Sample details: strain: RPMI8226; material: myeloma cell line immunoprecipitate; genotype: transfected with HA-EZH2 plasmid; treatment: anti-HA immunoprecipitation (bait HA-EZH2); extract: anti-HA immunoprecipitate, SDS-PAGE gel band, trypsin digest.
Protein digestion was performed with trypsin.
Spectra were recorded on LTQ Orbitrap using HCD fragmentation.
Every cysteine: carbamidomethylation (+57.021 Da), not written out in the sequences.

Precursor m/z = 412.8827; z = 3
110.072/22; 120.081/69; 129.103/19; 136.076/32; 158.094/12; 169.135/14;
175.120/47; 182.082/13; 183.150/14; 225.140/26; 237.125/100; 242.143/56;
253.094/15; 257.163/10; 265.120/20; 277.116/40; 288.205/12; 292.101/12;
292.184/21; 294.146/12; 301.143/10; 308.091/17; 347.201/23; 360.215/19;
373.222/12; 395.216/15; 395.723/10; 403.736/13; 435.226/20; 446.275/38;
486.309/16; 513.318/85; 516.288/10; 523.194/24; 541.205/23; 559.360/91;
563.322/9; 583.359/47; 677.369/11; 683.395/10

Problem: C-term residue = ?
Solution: R (arginine).

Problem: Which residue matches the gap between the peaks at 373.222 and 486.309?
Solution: gap=113.087; residue=leucine or isoleucine (L/I); residue mass=113.084

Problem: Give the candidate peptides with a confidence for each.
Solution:
* HDSGGSLPLTPR [0.99]

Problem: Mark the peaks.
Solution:
y1	175.120
y5	583.359
b6-H2O	523.194
b6	541.205
immonium H	110.072
y5²⁺	292.184
y4	486.309
b2	253.094
y1-NH3	158.094
y3	373.222

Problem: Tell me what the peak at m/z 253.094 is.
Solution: Peak m/z 253.094 -> b2: the first 2 residues (HD), charge 1+.